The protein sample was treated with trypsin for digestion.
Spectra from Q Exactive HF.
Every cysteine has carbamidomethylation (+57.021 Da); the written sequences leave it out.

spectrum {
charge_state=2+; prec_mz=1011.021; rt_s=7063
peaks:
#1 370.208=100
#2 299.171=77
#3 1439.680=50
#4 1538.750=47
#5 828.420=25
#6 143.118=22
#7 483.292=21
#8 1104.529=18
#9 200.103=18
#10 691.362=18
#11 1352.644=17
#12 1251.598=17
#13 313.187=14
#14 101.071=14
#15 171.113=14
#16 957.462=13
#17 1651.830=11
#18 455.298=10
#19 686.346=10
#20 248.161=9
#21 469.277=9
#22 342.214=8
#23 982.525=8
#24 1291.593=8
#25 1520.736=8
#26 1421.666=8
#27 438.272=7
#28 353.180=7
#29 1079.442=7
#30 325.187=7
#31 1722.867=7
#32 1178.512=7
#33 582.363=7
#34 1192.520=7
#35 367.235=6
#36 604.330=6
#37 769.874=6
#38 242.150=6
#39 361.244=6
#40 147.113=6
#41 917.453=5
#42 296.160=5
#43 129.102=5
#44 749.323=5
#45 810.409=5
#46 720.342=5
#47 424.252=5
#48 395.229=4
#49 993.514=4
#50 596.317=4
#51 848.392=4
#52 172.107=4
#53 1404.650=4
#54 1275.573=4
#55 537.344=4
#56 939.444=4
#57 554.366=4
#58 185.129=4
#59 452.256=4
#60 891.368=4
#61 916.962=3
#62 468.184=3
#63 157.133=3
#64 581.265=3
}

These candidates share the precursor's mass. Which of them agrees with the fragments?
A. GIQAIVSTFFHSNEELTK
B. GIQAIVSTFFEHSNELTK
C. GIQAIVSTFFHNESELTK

Option B.

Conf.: high, 99%
Annotation: 101.071: Imm-Q, 129.102: y1-18, 143.118: a2, 147.113: y1, 157.133: internal AI-28, 171.113: b2, 172.107: internal QA-28, 185.129: internal AI, 200.103: internal QA, 242.150: internal IQ, 248.161: y2, 299.171: b3, 313.187: internal IQA, 342.214: a4, 353.180: b4-17, 361.244: y3, 370.208: b4, 455.298: a5, 468.184: internal EHSN, 483.292: b5, 554.366: a6, 582.363: b6, 604.330: y5, 691.362: y6, 720.342: y12^2, 769.874: y13^2, 810.409: y7-18, 828.420: y7, 916.962: y16-18^2, 917.453: y16-17^2, 939.444: y8-18, 957.462: y8, 1104.529: y9, 1251.598: y10, 1352.644: y11, 1421.666: y12-18, 1439.680: y12, 1520.736: y13-18, 1538.750: y13, 1651.830: y14, 1722.867: y15